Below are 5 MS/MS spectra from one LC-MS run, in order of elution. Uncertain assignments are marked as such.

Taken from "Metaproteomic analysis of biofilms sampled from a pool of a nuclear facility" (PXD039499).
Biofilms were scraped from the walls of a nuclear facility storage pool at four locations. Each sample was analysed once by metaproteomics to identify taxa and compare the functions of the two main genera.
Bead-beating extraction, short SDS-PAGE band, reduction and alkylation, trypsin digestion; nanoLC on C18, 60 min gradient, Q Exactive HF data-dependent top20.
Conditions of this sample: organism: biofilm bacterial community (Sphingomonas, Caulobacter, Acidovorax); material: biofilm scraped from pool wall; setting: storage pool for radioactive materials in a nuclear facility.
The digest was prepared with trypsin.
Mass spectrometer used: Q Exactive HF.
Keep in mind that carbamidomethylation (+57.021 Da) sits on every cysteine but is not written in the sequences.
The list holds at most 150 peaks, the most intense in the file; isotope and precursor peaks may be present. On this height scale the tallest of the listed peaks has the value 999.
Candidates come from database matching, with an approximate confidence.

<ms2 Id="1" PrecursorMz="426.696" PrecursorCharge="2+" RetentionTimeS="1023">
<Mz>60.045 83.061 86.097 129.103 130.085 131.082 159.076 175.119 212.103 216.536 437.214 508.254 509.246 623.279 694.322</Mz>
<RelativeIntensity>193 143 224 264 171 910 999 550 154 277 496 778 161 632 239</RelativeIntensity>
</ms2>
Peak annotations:
175.119	y1+
437.214	y3+
508.254	y4+
623.279	y5+
694.322	y6+
159.076	b2+
212.103	b3-H2O+
131.082	a2+
60.045	immonium S
Call: ASADAFDR, firm
Mods: none
Bonds covered: 5 of 7
Residues the ladder does not order: A1-S2, F6-D7

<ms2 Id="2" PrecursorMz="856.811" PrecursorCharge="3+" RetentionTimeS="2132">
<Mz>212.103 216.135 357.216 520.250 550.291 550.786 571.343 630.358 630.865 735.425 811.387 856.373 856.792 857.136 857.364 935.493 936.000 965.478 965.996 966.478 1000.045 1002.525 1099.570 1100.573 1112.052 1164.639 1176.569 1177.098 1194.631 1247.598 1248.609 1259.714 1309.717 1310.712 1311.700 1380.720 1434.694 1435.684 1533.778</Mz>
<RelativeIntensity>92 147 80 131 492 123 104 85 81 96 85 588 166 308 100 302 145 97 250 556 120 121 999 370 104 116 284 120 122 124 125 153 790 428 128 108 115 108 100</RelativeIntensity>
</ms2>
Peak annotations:
1002.525	y10+
1099.570	y11+
550.291	y11++
1309.717	y13+
1380.720	y14+
935.493	y19++
357.216	b3+
571.343	b5+
1259.714	b12+
630.358	b12++
735.425	b14++
1194.631	y12-H2O+
630.865	b12++ 13C
936.000	y19++ 13C
1100.573	y11+ 13C
1310.712	y13+ 13C
Call: IKDTLKPGTPHAPLPAGSEELALGR, good
Mods: none
Bonds covered: 7 of 24
Residues the ladder does not order: I1-D3, T4-L5, P7-H11, P13-L14, A16-R25

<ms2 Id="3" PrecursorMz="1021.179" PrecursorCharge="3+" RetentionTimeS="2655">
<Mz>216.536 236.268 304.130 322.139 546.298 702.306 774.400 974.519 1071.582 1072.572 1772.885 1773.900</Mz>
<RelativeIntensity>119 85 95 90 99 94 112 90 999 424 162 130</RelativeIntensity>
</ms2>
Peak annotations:
546.298	y5+
774.400	y7+
974.519	y9+
1071.582	y10+
1772.885	y18+
322.139	b3+
304.130	b3-H2O+
1773.900	y18+ 13C
Call: AYSAQNLDANLKPSGSSNATPTVIDINSGR, tentative

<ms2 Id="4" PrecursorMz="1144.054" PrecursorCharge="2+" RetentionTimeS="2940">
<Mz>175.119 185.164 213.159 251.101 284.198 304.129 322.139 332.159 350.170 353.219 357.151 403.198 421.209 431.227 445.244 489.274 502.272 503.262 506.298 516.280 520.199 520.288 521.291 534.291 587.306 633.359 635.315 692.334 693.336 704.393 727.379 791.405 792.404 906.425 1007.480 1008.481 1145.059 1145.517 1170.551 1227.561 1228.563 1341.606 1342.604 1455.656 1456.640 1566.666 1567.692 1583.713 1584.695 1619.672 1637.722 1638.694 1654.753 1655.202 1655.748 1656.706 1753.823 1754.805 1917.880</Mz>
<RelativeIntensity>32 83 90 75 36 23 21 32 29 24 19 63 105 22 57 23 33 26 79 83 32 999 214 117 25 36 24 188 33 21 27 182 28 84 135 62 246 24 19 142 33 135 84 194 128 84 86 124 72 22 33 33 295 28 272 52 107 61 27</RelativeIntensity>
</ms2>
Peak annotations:
175.119	y1+
520.288	y4+
635.315	y5+
692.334	y6+
791.405	y7+
906.425	y8+
1007.480	y9+
1170.551	y10+
1227.561	y11+
1341.606	y12+
1455.656	y13+
1583.713	y14+
1654.753	y15+
1753.823	y16+
213.159	b2+
284.198	b3+
534.291	b5+
633.359	b6+
704.393	b7+
502.272	y4-H2O+
503.262	y4-NH3+
1566.666	y14-NH3+
1637.722	y15-NH3+
353.219	b4-H2O+
516.280	b5-H2O+
185.164	a2+
506.298	a5+
251.101	int. SY
304.129	int. ASY-H2O
322.139	int. ASY
332.159	int. SYV-H2O
350.170	int. SYV
357.151	int. QNN
421.209	int. ASYV
521.291	y4+ 13C
693.336	y6+ 13C
792.404	y7+ 13C
1008.481	y9+ 13C
1228.563	y11+ 13C
1342.604	y12+ 13C
1655.748	y15+ 13C
Call: VLASYVAQNNGYTDVGDPTFR, firm
Mods: none
Bonds covered: 16 of 20
Residues the ladder does not order: V1-L2, S4-Y5, P18-F20

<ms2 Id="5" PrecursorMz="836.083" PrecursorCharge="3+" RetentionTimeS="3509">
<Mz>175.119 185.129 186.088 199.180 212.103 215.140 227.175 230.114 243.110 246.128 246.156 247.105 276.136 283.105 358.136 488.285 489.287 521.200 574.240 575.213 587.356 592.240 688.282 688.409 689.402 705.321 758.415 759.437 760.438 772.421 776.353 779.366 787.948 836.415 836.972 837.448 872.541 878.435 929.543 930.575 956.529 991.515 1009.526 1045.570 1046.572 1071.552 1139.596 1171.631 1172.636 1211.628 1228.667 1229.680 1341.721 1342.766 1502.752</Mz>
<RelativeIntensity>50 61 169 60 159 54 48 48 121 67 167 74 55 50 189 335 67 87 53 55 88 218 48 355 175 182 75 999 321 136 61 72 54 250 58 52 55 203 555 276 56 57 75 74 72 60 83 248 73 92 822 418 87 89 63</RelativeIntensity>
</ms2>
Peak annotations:
246.156	y2+
488.285	y4+
587.356	y5+
688.409	y6+
759.437	y7+
929.543	y9+
1171.631	y12+
1228.667	y13+
358.136	b4+
521.200	b5+
592.240	b6+
705.321	b7+
776.353	b8+
1211.628	y13-NH3+
575.213	b6-NH3+
185.129	int. AL
186.088	int. GQ
212.103	int. TQ-H2O
230.114	int. TQ
243.110	int. GGQ
489.287	y4+ 13C
760.438	y7+ 13C
1172.636	y12+ 13C
1229.680	y13+ 13C
Call: DGGQYALATQCIGGGQGIATVLERA, firm
Mods: only the fixed ones
Bonds covered: 13 of 24
Residues the ladder does not order: D1-Q4, T9-I12, G14-Q16, G17-I18, L22-E23, R24-A25